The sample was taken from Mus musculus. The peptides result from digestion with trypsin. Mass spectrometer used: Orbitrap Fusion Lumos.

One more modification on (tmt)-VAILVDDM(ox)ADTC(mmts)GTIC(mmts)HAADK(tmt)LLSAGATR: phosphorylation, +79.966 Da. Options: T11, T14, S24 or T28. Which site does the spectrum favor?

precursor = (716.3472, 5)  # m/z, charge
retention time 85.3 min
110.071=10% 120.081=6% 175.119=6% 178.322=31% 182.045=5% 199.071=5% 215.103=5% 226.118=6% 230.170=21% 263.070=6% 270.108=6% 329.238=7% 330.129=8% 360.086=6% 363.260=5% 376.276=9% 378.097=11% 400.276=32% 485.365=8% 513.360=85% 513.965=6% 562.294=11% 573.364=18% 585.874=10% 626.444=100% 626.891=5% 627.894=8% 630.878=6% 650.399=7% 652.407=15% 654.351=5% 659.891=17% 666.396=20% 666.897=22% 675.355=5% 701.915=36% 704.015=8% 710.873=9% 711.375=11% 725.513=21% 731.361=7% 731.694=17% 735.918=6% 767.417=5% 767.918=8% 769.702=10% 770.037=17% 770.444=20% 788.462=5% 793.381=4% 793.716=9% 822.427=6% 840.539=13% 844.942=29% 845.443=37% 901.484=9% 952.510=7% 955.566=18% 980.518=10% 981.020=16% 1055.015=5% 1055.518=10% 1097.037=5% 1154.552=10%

ion(s): y17++ at 980.518 and y18++ at 1055.015 | fits: T11 | does not fit: T14. Supporting ion data: y11++ at 666.396, y12++ at 701.915 and y14++ at 844.942. Fit: T11, not S24. Putting the modification on T11 matches y11++ at 666.396, y12++ at 701.915 and y14++ at 844.942; putting it on T28 does not. The answer is T11, corresponding to (tmt)-VAILVDDM(ox)ADT(ph)C(mmts)GTIC(mmts)HAADK(tmt)LLSAGATR.

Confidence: almost certain, 98%
Matched peaks:
- 110.07: H immonium
- 175.12: y1
- 215.10: VD internal
- 230.17: cleaved tag
- 263.07: DM(ox) internal
- 329.24: b1
- 330.13: VDD internal
- 378.10: DDM(ox) internal
- 400.28: b2
- 485.37: a3
- 513.36: b3
- 513.97: y13+++
- 562.29: y6
- 573.36: y9++
- 626.44: b4
- 630.88: y10++
- 666.40: y11++
- 666.90: y11++ iso1
- 701.92: y12++
- 725.51: b5
- 770.44: y13++
- 788.46: y8
- 840.54: b6
- 844.94: y14++
- 845.44: y14++ iso1
- 901.48: y15++
- 955.57: b7
- 980.52: y17++
- 981.02: y17++ iso1
- 1055.02: y18++
- 1055.52: y18++ iso1